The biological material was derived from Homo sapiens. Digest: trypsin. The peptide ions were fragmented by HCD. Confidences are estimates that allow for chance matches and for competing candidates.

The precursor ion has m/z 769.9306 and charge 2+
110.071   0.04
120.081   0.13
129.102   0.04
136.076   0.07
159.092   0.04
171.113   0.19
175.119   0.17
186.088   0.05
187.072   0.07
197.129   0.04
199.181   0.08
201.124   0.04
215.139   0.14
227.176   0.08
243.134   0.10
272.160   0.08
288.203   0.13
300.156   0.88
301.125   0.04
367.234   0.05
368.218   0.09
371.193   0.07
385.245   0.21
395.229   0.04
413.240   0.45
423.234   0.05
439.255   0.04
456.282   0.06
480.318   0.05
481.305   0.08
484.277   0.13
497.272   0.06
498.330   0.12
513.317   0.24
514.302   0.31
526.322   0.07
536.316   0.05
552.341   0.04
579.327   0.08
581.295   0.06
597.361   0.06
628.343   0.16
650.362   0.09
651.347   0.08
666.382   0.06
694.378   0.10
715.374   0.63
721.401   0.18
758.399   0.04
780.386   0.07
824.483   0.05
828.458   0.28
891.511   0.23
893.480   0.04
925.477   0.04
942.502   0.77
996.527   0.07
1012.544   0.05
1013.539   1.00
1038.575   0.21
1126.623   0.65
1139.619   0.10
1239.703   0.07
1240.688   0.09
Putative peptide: LGEILANLSNPQ(+0.98)LR
Assignment confidence: 80%
Next best: LGEILANLSN(+0.98)PQLR (15%)
Positional isomers that this scan does not fully resolve.
Source protein: Mediator of RNA polymerase II transcription subunit 24 (MED24, O75448) | Protein positions: 199-212
Fragment ions (first sequence): y9 (1013.539) | b3 (300.156) | y8 (942.502) | y10 (1126.623) | y6 (715.374) | b4 (413.240) | y4 (514.302) | y7 (828.458) | a4 (385.245) | b2 (171.113) | y1 (175.119) | y5 (628.343) | int(EI-28) (215.139) | y2 (288.203) | a5 (498.330) | int(EI) (243.134) | b7-17 (694.378) | a3 (272.160) | int(IL-28) (199.181) | int(IL) (227.176) | y11 (1239.703) | int(GE) (187.072) | b5 (526.322) | b6 (597.361) | y4-17 (497.272) | b8 (824.483) | int(AN) (186.088) | int(LS) (201.124) | b4-18 (395.229) | y8-17 (925.477)